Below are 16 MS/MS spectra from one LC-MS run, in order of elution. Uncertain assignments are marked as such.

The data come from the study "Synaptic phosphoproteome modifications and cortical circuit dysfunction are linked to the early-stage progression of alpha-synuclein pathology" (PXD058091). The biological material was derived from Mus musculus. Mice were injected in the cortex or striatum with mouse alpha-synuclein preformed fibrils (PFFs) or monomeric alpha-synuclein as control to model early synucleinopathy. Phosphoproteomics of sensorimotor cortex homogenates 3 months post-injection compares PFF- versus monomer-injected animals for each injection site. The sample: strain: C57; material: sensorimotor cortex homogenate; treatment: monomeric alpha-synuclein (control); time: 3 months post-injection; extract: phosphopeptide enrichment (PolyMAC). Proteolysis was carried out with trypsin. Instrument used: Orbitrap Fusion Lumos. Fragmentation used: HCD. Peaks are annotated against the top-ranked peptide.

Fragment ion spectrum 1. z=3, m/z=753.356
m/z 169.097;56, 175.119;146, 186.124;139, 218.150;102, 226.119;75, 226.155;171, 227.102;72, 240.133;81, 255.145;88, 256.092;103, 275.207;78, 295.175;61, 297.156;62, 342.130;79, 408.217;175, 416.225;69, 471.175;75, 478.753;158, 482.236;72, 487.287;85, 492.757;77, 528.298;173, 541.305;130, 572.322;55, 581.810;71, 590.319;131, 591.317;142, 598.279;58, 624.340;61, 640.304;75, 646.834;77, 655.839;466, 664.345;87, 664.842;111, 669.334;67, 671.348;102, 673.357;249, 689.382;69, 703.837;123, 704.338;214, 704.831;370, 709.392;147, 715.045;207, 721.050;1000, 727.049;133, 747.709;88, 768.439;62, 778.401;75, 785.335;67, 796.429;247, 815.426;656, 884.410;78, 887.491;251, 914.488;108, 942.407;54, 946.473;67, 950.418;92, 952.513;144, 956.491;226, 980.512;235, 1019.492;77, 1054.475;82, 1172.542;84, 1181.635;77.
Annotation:
218.150	y2 +AK
590.319	y6
815.426	y8 +PQ
408.217	y8++
914.488	y9 +V
572.322	y11++ +TK
186.124	b2 +GK
169.097	b2-NH3
255.145	b3-H3PO4
First choice: GKS[Phospho]ASS[Phospho]PKPDTKVPQATAEAK
Certainty: 40%
Other possibilities: GKSAS[Phospho]S[Phospho]PKPDTKVPQATAEAK, probability 35%; GKS[Phospho]AS[Phospho]SPKPDTKVPQATAEAK, probability 10%

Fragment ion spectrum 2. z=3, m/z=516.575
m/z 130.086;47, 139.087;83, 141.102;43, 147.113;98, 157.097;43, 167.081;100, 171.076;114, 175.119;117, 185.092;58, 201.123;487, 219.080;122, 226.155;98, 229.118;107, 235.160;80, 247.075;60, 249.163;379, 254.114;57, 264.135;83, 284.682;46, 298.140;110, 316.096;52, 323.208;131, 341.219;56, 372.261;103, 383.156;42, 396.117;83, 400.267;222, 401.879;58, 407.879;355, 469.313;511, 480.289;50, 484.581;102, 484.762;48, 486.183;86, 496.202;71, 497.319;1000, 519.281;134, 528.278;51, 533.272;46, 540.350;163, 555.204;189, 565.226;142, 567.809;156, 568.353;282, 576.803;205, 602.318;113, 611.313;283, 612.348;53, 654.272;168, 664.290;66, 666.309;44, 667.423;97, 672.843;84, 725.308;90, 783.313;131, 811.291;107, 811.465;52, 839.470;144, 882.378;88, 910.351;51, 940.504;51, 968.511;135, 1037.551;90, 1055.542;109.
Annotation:
175.119	y1 +R
400.267	y3 +PK
497.319	y4 +P
249.163	y4++
568.353	y5 +A
284.682	y5++
667.423	y6 +V
839.470	y8 +GD
968.511	y9 +E
484.762	y9++
1055.542	y10 +S
528.278	y10++
576.803	y11++ +P
229.118	b2 +DL
396.117	b3 +S[Phospho]
480.289	y4-NH3
611.313	y12-H3PO4++
298.140	b3-H3PO4
783.313	b8-H3PO4
882.378	b9-H3PO4
201.123	a2
157.097	internal PS-CO
167.081	internal PS-H2O
185.092	internal PS
226.155	internal PK
323.208	internal PPK
486.183	internal PSEGD
First choice: DLS[Phospho]PSEGDVAPPKR
Certainty: 99%
Other possibilities: -
Residues the ladder does not order: D1-L2, G7-D8, P12-K13

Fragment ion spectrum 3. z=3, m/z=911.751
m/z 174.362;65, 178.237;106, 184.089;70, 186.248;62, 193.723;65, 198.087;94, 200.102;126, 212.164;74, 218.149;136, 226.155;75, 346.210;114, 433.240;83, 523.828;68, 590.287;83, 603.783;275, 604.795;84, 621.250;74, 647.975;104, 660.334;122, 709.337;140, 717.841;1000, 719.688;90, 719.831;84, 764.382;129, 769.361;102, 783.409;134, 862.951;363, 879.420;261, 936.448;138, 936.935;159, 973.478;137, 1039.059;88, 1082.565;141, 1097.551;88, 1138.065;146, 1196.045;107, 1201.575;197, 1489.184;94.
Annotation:
218.149	y2 +AK
346.210	y3 +Q
433.240	y4 +S
764.382	y7 +PAY
603.783	b11++
660.334	b12++ +L
717.841	b13++ +D
1201.575	y12-H3PO4
709.337	b13-NH3++
936.448	b18-H3PO4++
200.102	internal QA
First choice: TGEGHRREPADLDPEAAS[Phospho]PAYSQAK
Certainty: 90%
Other possibilities: -
Residues the ladder does not order: T1-D11, P14-S18, P19-Y21, A24-K25

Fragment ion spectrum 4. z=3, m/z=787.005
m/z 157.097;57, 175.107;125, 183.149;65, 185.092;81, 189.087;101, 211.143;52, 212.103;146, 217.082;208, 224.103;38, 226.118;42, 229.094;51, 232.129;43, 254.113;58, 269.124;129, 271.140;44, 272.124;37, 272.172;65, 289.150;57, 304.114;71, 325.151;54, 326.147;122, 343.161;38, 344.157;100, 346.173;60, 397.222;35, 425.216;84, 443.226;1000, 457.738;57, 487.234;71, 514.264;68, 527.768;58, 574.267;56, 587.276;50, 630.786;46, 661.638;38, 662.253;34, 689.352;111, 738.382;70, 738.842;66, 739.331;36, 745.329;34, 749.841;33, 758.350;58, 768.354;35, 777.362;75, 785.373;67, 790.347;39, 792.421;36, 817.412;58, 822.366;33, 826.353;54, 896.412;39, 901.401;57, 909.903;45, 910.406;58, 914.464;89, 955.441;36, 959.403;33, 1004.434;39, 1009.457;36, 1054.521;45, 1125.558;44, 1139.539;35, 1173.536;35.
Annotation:
175.107	y2 +GV
232.129	y3 +G
289.150	y4 +G
346.173	y5 +G
443.226	y6 +P
514.264	y7 +A
785.373	y10 +PSS
217.082	b2 +SE
304.114	b3 +S
662.253	b6 +PTC[Carbamidomethyl]
790.347	b7 +K
157.097	y2-H2O
271.140	y4-H2O
909.903	b17-H3PO4++
189.087	a2
212.103	internal PGG
226.118	internal APG
229.094	internal GGGG
254.113	internal PSS-H2O
269.124	internal PGGG
272.124	internal PSS
326.147	internal PGGGG
343.161	internal PSSA
487.234	internal PTC[Carbamidomethyl]K
574.267	internal PTC[Carbamidomethyl]KS
910.406	b17-H3PO4++ 13C
First choice: SESPTC[Carbamidomethyl]KSC[Carbamidomethyl]KS[Phospho]ELPSSAPGGGGV
Certainty: 50%
Other possibilities: SESPTC[Carbamidomethyl]KS[Phospho]C[Carbamidomethyl]KSELPSSAPGGGGV, probability 35%

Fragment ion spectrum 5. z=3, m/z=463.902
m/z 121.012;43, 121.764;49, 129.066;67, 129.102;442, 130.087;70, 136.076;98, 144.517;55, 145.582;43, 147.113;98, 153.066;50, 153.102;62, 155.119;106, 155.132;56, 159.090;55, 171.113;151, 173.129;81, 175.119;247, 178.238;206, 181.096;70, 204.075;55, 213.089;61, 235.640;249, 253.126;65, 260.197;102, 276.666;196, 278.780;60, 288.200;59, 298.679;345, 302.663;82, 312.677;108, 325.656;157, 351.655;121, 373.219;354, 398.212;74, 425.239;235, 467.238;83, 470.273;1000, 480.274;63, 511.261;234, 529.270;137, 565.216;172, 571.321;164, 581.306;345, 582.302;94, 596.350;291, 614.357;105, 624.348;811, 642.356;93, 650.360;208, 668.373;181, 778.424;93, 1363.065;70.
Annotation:
175.119	y1 +R
373.219	y3 +PT
470.273	y4 +P
235.640	y4++
571.321	y5 +T
668.373	y6 +P
650.360	y6-H2O
511.261	b5-H3PO4
624.348	b6-H3PO4
312.677	b6-H3PO4++
First choice: SRTPS[Phospho]LPTPPTR
Certainty: 40%
Other possibilities: SRT[Phospho]PSLPTPPTR, probability 30%; S[Phospho]RTPSLPTPPTR, probability 25%

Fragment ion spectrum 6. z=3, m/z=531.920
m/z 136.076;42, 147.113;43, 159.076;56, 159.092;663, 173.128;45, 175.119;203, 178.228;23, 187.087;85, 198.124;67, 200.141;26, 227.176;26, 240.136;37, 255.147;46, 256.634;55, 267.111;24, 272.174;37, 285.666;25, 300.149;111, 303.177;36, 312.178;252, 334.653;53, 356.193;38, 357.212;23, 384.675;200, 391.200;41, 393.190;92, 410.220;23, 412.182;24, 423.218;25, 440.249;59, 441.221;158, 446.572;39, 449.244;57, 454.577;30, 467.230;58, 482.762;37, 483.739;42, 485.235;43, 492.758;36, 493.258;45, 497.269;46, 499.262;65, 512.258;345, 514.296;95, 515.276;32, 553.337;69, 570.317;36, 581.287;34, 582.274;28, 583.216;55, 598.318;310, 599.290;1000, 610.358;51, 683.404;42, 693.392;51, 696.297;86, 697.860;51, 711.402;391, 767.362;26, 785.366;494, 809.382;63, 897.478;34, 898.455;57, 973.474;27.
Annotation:
175.119	y1 +R
312.178	y2 +H
441.221	y3 +E
512.258	y4 +A
256.634	y4++
599.290	y5 +S
300.149	y5++
785.366	y6 +W
393.190	y6++
898.455	y7 +L
159.076	b2 +TG
583.216	b5 +S[Phospho]KE
696.297	b6 +L
809.382	b7 +L
767.362	y6-H2O
384.675	y6-NH3++
497.269	y8-H2O++
697.860	y12-H3PO4++
356.193	b4-H3PO4
485.235	b5-H3PO4
598.318	b6-H3PO4
711.402	b7-H3PO4
897.478	b8-H3PO4
449.244	b8-H3PO4++
492.758	b9-H3PO4++
499.262	prec-H3PO4+++
227.176	internal LL
267.111	internal EH
159.092	imm W
493.258	b9-H3PO4++ 13C
First choice: TGS[Phospho]KELLWSAEHR
Certainty: 98%
Other possibilities: -
Residues the ladder does not order: T1-G2, S3-E5

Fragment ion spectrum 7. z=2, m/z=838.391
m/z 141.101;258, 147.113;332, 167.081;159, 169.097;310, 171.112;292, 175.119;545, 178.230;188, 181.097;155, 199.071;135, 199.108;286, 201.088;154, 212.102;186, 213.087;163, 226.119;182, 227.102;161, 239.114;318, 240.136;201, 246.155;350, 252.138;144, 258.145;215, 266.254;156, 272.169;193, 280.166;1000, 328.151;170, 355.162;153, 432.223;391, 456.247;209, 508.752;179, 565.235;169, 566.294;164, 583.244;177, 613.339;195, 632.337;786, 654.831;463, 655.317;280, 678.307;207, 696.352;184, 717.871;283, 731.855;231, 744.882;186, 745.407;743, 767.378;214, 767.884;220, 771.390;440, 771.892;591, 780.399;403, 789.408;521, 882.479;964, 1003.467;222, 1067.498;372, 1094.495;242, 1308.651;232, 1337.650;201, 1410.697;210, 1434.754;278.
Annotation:
175.119	y1 +R
246.155	y2 +A
432.223	y4 +GE
632.337	y6 +TV
882.479	y8 +HI
169.097	b2 +AP
1308.651	y12-H3PO4
654.831	y12-H3PO4++
141.101	a2
240.136	internal TVG-H2O
258.145	internal TVG
First choice: APTS[Phospho]DEIHITVGEAR
Certainty: 98%
Other possibilities: -
Residues the ladder does not order: A1-P2, T3-I7, H8-I9, T10-V11, G12-E13

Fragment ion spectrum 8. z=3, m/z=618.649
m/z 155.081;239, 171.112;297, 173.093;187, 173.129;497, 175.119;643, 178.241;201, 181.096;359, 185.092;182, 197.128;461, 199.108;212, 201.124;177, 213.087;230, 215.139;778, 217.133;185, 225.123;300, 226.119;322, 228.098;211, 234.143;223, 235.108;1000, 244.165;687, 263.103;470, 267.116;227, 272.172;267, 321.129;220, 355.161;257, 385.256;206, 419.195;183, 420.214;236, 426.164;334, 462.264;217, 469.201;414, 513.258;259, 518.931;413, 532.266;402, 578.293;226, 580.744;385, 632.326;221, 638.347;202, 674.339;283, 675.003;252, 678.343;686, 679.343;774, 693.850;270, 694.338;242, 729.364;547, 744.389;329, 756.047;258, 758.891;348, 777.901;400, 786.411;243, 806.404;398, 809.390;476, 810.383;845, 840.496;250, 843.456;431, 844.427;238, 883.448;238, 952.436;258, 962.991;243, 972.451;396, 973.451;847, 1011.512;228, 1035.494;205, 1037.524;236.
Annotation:
244.165	y2 +PK
744.389	y6
843.456	y7 +V
693.850	y11++
729.364	y12++ +A
518.931	y13+++ +P
806.404	y14++ +G
225.123	b2-H2O
215.139	a2
First choice: EIGPAEEWVVKDQEPK
Certainty: 90%
Other possibilities: -
Residues the ladder does not order: E1-I2, E6-V9, K11-E14, P15-K16
Likely also present: DFYMTDSISR (2+), giving y1 175.119, b2 263.103, b3 426.164, y4 462.264, y6 678.343, y8 972.451

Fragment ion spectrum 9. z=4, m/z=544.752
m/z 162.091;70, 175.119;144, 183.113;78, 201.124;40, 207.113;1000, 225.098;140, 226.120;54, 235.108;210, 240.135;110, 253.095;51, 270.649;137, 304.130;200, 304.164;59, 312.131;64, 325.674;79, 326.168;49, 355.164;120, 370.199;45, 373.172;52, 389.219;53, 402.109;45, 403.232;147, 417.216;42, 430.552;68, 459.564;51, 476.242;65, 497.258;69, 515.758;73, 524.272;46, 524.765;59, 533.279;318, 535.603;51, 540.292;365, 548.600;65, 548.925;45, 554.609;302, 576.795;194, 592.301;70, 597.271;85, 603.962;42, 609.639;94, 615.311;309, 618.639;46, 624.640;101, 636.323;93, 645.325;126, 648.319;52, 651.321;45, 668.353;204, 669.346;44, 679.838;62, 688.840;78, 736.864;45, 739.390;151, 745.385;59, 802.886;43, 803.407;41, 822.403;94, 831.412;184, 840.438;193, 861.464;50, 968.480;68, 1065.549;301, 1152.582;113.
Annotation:
175.119	y1 +R
304.164	y2 +E
403.232	y3 +V
540.292	y4 +H
270.649	y4++
668.353	y5 +Q
739.390	y6 +A
370.199	y6++
840.438	y7 +T
1065.549	y9 +PQ
533.279	y9++
1152.582	y10 +S
576.795	y10++
645.325	y11++ +H
430.552	y11+++
688.840	y12++ +S
459.564	y12+++
745.385	y13++ +L
497.258	y13+++
535.603	y14+++ +D
831.412	y15++ +G
554.609	y15+++
592.301	y16+++ +L
235.108	b2 +SF
402.109	b3 +S[Phospho]
651.321	y5-NH3
325.674	y5-H2O++
326.168	y5-NH3++
476.242	y8-NH3++
524.272	y9-H2O++
524.765	y9-NH3++
636.323	y11-H2O++
679.838	y12-H2O++
736.864	y13-NH3++
822.403	y15-H2O++
304.130	b3-H3PO4
417.216	b4-H3PO4
207.113	a2
183.113	internal LS-H2O
201.124	internal LS
225.098	internal SH
226.120	internal PQ
312.131	internal SHS
373.172	internal GDLS
First choice: SFS[Phospho]LGDLSHSPQTAQHVER
Certainty: 90%
Other possibilities: S[Phospho]FSLGDLSHSPQTAQHVER, probability 5%
Residues the ladder does not order: S1-F2, P11-Q12

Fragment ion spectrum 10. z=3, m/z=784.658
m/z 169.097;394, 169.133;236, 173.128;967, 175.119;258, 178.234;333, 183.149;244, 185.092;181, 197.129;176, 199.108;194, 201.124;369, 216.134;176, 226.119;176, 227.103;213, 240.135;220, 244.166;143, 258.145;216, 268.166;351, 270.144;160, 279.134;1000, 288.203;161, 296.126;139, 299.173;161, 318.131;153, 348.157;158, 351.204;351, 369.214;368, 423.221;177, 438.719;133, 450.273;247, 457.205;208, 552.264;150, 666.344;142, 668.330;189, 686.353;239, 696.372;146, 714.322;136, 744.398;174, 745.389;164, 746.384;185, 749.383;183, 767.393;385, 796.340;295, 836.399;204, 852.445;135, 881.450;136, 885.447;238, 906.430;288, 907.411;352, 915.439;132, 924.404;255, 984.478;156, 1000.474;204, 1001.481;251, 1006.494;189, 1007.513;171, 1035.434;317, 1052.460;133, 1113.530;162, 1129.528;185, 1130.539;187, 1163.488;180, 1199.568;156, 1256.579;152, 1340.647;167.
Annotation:
423.221	y3 +FEK
552.264	y4 +E
796.340	y6 +DE
924.404	y7 +Q
1052.460	y8 +Q
201.124	b2 +SL
258.145	y2-H2O
1035.434	y8-NH3
1163.488	y9-NH3
270.144	b3-H2O
173.128	a2
457.205	internal EAQQ
First choice: SLSSGFS[Phospho]PEEAQQQDEEFEK
Certainty: 75%
Other possibilities: SLS[Phospho]SGFSPEEAQQQDEEFEK, probability 10%; SLSS[Phospho]GFSPEEAQQQDEEFEK, probability 5%

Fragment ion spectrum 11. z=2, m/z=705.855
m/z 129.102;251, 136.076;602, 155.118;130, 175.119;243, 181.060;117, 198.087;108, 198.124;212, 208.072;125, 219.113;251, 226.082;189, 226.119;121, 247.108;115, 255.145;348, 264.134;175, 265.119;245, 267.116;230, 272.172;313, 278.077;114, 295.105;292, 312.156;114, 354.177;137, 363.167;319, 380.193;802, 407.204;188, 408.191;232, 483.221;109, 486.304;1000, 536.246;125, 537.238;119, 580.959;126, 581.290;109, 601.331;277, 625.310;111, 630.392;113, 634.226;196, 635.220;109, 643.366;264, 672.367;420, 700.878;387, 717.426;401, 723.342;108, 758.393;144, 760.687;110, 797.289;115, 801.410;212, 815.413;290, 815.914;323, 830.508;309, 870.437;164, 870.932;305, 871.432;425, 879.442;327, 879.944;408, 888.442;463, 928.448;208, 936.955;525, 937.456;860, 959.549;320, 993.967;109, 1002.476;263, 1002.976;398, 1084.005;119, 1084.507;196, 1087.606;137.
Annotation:
175.119	y1 +R
630.392	y5
717.426	y6 +S
830.508	y7 +L
959.549	y8 +E
1087.606	y9 +Q
226.119	b3-H3PO4
354.177	b4-H3PO4
483.221	b5-H3PO4
First choice: GS[Phospho]VQELSTIQIR
Certainty: 90%
Other possibilities: -
Residues the ladder does not order: G1-V3, T8-I11

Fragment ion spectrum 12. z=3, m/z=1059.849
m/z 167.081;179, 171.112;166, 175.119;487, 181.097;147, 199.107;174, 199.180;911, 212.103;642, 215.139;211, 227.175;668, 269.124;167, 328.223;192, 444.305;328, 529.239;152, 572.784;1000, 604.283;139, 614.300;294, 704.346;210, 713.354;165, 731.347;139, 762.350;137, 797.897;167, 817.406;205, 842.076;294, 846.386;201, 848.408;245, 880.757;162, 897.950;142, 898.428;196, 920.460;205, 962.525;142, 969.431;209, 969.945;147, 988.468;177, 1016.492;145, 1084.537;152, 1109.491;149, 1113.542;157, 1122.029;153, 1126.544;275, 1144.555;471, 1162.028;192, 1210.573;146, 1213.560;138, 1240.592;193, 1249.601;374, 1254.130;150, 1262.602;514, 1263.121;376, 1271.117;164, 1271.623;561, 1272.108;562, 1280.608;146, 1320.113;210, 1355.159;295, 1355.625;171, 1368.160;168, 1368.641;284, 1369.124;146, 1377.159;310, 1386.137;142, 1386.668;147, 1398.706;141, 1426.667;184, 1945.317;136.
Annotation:
175.119	y1 +R
444.305	y3 +LR
817.406	y6 +EED
1144.555	y9 +PTE
572.784	y9++
762.350	y12++ +PTT[Phospho]
846.386	y14++ +PA
1320.113	y24++
227.175	b2 +LL
328.223	b3 +T
1126.544	y9-H2O
614.300	y10-H3PO4++
713.354	y12-H3PO4++
1271.117	y24-H3PO4++
199.180	a2
269.124	internal NPG
529.239	internal PNPGY
First choice: LLTPNPGYGTQVGTSPAPTT[Phospho]PTEEEDLRR
Certainty: 85%
Other possibilities: -
Residues the ladder does not order: P4-N5, P6-S15, P16-A17, P18-T20, P21-E23, E24-D26, L27-R28

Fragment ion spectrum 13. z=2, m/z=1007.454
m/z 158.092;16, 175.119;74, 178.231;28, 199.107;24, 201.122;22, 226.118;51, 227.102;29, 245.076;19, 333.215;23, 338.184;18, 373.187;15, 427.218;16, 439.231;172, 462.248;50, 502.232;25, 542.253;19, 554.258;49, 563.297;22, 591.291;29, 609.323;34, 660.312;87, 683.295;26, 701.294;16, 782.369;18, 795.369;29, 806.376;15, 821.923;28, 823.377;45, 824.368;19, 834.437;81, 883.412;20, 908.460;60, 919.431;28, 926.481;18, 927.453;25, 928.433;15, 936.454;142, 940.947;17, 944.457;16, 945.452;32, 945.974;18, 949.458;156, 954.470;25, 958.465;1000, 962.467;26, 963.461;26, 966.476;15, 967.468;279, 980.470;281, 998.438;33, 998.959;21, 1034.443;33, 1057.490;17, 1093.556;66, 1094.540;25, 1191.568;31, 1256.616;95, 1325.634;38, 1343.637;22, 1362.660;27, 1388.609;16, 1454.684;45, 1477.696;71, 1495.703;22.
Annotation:
175.119	y1 +R
338.184	y2 +Y
439.231	y3 +T
554.258	y4 +D
683.295	y5 +E
782.369	y6 +V
883.412	y7 +T
980.470	y8 +P
1093.556	y9 +I
1256.616	y10 +Y
928.433	y14++
462.248	b4
591.291	b5 +E
1034.443	b8 +S[Phospho]YI
158.092	y1-NH3
962.467	y8-H2O
1325.634	y11-H3PO4
1454.684	y12-H3PO4
660.312	b6-H3PO4
823.377	b7-H3PO4
936.454	b8-H3PO4
1362.660	b12-H3PO4
1477.696	b13-H3PO4
563.297	a5
958.465	prec-H3PO4++
998.438	prec-H2O++
199.107	internal PT
201.122	internal TV
245.076	internal ED
427.218	internal PTVE
First choice: GTFRES[Phospho]YIPTVEDTYR
Certainty: 99%
Other possibilities: -
Residues the ladder does not order: G1-T2, F3-R4

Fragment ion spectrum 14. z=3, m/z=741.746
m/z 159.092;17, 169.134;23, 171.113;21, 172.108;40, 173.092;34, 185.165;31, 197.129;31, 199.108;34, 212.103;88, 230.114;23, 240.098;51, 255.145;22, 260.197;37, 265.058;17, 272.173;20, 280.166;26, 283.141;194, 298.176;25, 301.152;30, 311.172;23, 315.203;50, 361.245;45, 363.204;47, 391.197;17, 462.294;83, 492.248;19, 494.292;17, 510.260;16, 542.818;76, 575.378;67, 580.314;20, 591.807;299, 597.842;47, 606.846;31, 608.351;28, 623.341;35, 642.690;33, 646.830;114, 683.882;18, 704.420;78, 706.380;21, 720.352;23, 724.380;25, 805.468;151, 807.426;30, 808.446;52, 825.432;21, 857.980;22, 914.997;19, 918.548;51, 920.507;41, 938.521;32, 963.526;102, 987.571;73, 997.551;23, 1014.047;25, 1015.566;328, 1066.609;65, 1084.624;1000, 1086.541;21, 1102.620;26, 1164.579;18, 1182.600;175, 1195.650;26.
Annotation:
315.203	y3 +PAK
808.446	y14++
857.980	y15++ +V
914.997	y16++ +N
963.526	y17++ +P
642.690	y17+++
1014.047	y18++ +T
197.129	b2 +VP
298.176	b3 +T
280.166	b3-H2O
492.248	b5-NH3
169.134	a2
First choice: VPTPNVSVVDLTC[Carbamidomethyl]RLEKPAK
Certainty: 90%
Other possibilities: -
Residues the ladder does not order: V1-P2, S7-K17, P18-K20

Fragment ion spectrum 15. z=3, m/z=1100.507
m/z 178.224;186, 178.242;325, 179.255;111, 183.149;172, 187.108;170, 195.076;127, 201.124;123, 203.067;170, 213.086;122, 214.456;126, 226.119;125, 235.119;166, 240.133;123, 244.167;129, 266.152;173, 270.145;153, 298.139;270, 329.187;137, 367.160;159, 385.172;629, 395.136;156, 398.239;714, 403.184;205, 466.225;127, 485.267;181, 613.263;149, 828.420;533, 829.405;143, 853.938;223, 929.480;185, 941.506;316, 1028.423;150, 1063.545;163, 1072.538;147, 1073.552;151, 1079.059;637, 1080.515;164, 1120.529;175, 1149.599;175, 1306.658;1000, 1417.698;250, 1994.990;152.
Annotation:
244.167	y2 +PK
398.239	y4 +PG
485.267	y5 +S
828.420	y9
941.506	y10 +I
1072.538	y11 +M
1306.658	y13 +PH
1079.059	y22++
203.067	b2 +DS
403.184	b4 +LS
1417.698	y14-NH3
298.139	b3-H2O
385.172	b4-H2O
187.108	internal SV
201.124	internal SL
226.119	internal QP
235.119	internal PH
266.152	internal PPA
First choice: DSLSVSSNDAS[Phospho]PPASVASLQPHMIGAQSSPGPK
Certainty: 55%
Other possibilities: DSLSVSS[Phospho]NDASPPASVASLQPHMIGAQSSPGPK, probability 20%; DSLSVS[Phospho]SNDASPPASVASLQPHMIGAQSSPGPK, probability 10%

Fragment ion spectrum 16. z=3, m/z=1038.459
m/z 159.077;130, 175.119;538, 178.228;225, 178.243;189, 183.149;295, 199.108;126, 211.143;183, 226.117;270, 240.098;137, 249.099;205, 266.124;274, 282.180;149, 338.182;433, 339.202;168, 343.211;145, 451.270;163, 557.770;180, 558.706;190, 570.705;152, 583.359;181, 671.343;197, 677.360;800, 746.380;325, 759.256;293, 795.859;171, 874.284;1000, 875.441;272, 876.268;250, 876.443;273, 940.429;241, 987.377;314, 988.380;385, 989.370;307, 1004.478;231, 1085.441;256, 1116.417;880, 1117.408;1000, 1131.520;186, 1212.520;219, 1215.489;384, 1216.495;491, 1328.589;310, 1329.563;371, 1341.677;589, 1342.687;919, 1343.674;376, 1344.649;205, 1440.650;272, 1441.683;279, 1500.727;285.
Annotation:
175.119	y1 +R
338.182	y2 +Y
451.270	y3 +L
677.360	y5 +PE
266.124	b2 +HQ
759.256	b6
874.284	b7 +D
987.377	b8 +I
1116.417	b9 +E
558.706	b9++
1215.489	b10 +V
746.380	y6-H3PO4
875.441	y7-H3PO4
1341.677	y11-H3PO4
671.343	y11-H3PO4++
249.099	b2-NH3
159.077	internal TG
183.149	internal PL-CO
199.108	internal TP
211.143	internal PL
339.202	internal PLQ
876.443	y7-H3PO4 13C
988.380	b8 13C
1216.495	b10 13C
1342.687	y11-H3PO4 13C
First choice: HQMSC[Carbamidomethyl]DDIEVLSTGTPLQQES[Phospho]PELYR
Certainty: 99%
Other possibilities: -
Residues the ladder does not order: H1-Q2, M3-D6, L11-S21, P22-E23